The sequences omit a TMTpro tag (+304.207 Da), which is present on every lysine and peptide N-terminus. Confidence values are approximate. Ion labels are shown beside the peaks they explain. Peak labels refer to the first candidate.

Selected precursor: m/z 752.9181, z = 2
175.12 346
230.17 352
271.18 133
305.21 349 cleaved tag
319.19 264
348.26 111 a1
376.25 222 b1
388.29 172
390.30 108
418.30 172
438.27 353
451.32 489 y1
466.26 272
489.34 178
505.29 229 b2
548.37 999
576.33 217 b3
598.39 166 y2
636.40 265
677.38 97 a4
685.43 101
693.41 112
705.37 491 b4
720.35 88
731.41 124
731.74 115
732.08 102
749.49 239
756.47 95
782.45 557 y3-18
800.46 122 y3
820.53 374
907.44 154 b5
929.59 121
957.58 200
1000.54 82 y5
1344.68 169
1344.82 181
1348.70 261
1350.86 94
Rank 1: AEAEW(ox)FK, probability 0.90
Mods: oxidation on W5; Formula: C58[13C]14H107N11[15N]4O19; Mass error: -0.2 ppm; Bonds covered: 6 of 6; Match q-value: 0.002; Species: Mus musculus; Order not fixed by the main ion series: none

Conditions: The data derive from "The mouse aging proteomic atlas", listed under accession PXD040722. Sample species: Mus musculus. Sample conditions: strain: C57BL/6J; genotype: wild type; mixed in run: ages 6, 15, 24 and 30 months. Proteolytic enzyme: trypsin. Data acquired on Orbitrap Fusion Lumos.